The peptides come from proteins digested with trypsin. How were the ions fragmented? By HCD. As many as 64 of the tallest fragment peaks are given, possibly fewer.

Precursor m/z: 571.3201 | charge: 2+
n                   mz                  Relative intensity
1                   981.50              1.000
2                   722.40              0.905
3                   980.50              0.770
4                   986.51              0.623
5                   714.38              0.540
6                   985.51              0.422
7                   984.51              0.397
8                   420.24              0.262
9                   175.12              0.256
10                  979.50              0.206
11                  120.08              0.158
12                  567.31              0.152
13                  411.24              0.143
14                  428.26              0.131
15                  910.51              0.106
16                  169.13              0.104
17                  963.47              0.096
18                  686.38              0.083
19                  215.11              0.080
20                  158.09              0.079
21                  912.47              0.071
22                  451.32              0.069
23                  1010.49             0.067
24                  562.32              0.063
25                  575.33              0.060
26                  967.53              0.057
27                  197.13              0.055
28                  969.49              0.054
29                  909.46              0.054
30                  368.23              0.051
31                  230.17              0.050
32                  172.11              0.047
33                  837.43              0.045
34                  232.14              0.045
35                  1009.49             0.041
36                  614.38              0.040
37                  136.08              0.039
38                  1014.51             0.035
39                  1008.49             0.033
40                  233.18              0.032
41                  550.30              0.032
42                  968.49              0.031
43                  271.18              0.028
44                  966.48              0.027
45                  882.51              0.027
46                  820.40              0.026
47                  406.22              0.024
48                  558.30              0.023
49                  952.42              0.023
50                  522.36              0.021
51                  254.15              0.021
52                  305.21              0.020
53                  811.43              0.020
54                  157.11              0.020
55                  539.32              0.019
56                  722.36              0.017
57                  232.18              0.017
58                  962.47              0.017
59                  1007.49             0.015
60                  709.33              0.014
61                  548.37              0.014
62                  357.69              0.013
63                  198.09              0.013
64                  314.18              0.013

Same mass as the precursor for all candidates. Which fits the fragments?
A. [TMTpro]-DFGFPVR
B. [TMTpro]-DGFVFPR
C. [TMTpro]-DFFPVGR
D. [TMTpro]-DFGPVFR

The peptide is [TMTpro]-DFFPVGR (C).

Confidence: firm, 99%
Fragment annotation: 175.12 y1, 232.14 y2, 428.26 y4, 575.33 y5, 722.40 y6, 420.24 b1, 567.31 b2, 714.38 b3, 811.43 b4, 910.51 b5, 967.53 b6, 157.11 y1-H2O, 158.09 y1-NH3, 215.11 y2-NH3, 314.18 y3-NH3, 411.24 y4-NH3, 558.30 y5-NH3, 539.32 a2, 686.38 a3, 882.51 a5, 562.32 precursor-H2O²⁺, 254.15 int. PVG, 120.08 imm F, 305.21 intact tag